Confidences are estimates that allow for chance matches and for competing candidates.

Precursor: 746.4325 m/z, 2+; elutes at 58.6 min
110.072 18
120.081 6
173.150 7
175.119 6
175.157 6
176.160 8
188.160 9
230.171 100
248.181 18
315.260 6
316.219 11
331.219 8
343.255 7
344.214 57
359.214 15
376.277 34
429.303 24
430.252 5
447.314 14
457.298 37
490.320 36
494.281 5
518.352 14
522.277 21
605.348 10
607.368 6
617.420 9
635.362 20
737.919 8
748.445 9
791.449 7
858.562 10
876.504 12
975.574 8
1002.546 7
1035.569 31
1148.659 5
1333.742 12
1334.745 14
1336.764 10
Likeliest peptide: (+229.16)-NLPFSVDNK(+229.16)
ID confidence: 0.99
Mods: a TMT 6/10/11-plex tag on the N-terminus and a TMT 6/10/11-plex tag on K9; Precursor mass error: +0.4 ppm; Share of listed intensity explained: 58%; Source protein: Cytochrome c oxidase subunit 7C, mitochondrial (COX7C, A0A669BA51); Location: 26-34; Protein's organism: Oreochromis niloticus; Stretches of unproven order: P3-F4, S5-V6
Ions assigned:
376.28	y1
490.32	y2
605.35	y3
791.45	y5
1035.57	y7
1148.66	y8
344.21	b1
457.30	b2
1002.55	b7
316.22	a1
429.30	a2
737.92	p-NH3++
120.08	F immonium
230.17	intact tag
Likely co-fragmented peptide: (+229.16)-EYIIQVAAK(+229.16) [z=2] - y2 447.31, y3 518.35, b2 522.28, y4 617.42, b3 635.36, b4 748.45, y6 858.56, b5 876.50, b6 975.57

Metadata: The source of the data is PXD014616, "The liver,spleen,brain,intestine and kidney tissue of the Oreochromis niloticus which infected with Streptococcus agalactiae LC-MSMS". Source species: Oreochromis niloticus niloticus. Experimental condition: fraction: 5. The proteins were cleaved with trypsin. The fragmentation method was HCD, and the measurements were made on Q Exactive.